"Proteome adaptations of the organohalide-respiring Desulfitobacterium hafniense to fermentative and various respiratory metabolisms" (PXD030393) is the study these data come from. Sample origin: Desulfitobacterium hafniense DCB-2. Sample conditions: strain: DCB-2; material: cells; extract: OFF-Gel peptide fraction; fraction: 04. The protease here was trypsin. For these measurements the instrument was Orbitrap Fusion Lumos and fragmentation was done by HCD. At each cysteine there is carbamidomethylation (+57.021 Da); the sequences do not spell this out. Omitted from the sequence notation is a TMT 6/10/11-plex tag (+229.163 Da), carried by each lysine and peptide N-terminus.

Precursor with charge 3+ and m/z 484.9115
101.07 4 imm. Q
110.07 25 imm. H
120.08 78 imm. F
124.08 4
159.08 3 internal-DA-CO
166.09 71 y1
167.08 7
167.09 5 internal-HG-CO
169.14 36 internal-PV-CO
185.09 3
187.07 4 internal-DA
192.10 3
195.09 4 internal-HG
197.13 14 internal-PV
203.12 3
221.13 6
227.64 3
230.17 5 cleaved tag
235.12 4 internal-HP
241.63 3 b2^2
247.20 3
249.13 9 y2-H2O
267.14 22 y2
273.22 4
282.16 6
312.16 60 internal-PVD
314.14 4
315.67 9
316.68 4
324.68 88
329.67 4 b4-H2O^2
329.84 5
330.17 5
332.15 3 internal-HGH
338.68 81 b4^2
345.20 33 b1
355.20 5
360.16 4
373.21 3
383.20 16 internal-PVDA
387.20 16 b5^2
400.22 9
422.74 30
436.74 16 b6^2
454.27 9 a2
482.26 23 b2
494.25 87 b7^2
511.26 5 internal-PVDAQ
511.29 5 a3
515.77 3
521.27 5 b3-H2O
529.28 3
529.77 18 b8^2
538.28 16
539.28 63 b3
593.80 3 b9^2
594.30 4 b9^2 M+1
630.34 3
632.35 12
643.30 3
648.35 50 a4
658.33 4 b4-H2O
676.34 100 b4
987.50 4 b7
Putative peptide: DHGHPVDAQTF
Conf.: 0.99
Chemical formula: C61[13C]4H94N17[15N]O20
Monoisotopic mass: 1451.6996 Da
Precursor error: +9.0 ppm
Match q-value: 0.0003
Protein's organism: Desulfitobacterium hafniense
Precursor neutral mass: 1451.713 Da
Termini: one end was not made by the enzyme
Order taken from the database: none